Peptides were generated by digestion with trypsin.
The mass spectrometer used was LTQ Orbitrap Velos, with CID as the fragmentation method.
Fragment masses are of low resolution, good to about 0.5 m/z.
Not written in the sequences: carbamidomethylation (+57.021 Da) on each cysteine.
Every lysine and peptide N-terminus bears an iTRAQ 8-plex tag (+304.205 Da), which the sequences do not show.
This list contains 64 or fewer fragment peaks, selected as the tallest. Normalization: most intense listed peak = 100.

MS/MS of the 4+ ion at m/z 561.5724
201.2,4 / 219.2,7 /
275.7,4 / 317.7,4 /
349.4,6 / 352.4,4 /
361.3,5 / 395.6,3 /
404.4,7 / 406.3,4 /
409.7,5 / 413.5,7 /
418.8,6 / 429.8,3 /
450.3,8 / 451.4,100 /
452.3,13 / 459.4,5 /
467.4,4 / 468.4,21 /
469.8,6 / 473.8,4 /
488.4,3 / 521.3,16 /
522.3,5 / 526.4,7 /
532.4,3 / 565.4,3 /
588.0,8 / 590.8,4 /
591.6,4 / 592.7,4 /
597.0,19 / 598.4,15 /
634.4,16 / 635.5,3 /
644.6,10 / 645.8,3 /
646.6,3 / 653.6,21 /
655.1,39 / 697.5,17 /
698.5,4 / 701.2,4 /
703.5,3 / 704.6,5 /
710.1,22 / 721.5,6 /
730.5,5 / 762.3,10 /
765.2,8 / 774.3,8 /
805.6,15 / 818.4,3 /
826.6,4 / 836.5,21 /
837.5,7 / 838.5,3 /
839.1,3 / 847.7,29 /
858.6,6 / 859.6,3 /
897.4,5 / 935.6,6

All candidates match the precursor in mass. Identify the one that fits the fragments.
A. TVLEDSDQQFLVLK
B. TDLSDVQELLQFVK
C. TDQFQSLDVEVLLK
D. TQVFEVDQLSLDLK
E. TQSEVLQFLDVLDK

B fits best.

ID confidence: 0.99
Peak labels: 451.4 y1+, 655.1 y8++, 847.7 b12++, 710.1 b10++, 653.6 b9++, 468.4 b6++, 836.5 b5+, 597.0 b8++, 697.5 y3+, 521.3 b2+, 634.4 b3+, 805.6 y11++, 452.3 y1+ 13C, 762.3 y10++, 644.6 b9-H2O++, 765.2 b11-H2O++, 837.5 b5+ 13C, 935.6 b6+, 721.5 b4+, 522.3 b2+ 13C, 704.6 y9++, 406.3 b1+, 698.5 y3+ 13C, 635.5 b3+ 13C, 818.4 b5-H2O+